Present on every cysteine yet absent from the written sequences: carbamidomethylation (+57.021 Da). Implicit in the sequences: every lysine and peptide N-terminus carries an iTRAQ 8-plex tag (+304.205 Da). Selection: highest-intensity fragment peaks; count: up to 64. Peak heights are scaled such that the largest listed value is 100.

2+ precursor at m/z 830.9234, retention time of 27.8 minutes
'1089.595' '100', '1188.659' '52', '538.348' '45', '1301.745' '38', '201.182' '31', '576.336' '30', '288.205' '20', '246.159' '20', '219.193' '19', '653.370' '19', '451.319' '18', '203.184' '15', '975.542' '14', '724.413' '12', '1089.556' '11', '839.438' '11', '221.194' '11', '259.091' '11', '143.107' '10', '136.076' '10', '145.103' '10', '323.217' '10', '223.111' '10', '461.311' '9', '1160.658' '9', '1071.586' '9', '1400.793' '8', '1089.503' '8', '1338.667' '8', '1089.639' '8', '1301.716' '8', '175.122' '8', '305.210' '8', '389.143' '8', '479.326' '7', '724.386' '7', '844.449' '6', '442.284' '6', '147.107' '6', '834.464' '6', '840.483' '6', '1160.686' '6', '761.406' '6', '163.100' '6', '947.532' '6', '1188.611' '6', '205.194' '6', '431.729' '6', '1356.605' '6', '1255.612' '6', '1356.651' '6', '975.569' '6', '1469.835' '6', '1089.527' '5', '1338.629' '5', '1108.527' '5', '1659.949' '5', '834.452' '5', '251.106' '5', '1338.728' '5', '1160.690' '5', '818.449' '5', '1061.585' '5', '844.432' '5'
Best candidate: TFTTAETMLN[Deamidated]AR
Probability: 30%
Close rivals: TFTTAETMLNAR at M+1 [20%]; another sequence or form [50%]
Annotation, taking the likeliest candidate:
mz,ion
175.12,y1
246.16,y2
305.21,whole tag
1108.53,y10
1255.61,y11

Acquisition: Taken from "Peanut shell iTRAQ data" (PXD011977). Biological source: Arachis hypogaea. Experimental condition: run type: fraction series; material: shell; extract: high-pH reversed-phase peptide fraction; itraq channels: mixed treatment conditions. The enzyme used for digestion was trypsin. Tandem mass spectra were obtained on TripleTOF 5600.